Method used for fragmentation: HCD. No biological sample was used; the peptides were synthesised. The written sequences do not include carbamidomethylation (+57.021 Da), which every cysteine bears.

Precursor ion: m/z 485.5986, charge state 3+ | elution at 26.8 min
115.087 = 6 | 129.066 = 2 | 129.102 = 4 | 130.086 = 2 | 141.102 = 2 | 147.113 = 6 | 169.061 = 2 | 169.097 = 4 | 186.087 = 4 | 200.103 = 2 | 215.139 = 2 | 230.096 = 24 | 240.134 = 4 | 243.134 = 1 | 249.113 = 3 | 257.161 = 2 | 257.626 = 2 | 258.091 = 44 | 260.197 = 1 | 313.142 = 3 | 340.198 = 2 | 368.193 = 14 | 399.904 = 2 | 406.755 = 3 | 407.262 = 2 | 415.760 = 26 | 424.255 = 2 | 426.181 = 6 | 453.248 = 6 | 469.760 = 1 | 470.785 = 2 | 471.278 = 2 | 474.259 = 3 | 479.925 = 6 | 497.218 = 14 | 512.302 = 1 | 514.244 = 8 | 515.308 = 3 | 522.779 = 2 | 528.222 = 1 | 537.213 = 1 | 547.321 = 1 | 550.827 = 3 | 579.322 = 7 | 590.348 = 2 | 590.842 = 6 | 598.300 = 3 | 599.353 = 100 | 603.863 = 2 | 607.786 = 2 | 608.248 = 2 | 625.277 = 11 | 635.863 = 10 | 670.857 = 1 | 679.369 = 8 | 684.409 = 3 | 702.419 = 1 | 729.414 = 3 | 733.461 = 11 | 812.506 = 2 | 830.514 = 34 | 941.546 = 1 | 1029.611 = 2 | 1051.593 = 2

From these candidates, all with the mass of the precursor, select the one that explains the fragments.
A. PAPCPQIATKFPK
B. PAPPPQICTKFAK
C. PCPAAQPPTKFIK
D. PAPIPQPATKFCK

Final answer: C, PCPAAQPPTKFIK.

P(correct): 99%
Peaks accounted for: y1 (147.113) | y2 (260.197) | y3 (407.262) | y6 (733.461) | y7 (830.514) | y7 2+ (415.760) | y9 (1029.611) | y9 2+ (515.308) | y10 2+ (550.827) | y11 2+ (599.353) | y11 3+ (399.904) | y12 2+ (679.369) | y12 3+ (453.248) | b2 (258.091) | b4 (426.181) | b5 (497.218) | b6 (625.277) | b11 2+ (598.300) | y1-H2O (129.102) | y1-NH3 (130.086) | y7-H2O (812.506) | y7-H2O 2+ (406.755) | y8-NH3 (941.546) | y8-H2O 2+ (470.785) | y8-NH3 2+ (471.278) | y11-H2O 2+ (590.348) | y11-NH3 2+ (590.842) | y12-NH3 2+ (670.857) | b6-NH3 (608.248) | a2 (230.096) | parent-NH3 3+ (479.925) | int PA-CO (141.102) | int PA (169.097) | int AQ (200.103) | int PAA (240.134) | int PAAQ (368.193) | int PPTK (424.255) | int PPTKFI (684.409)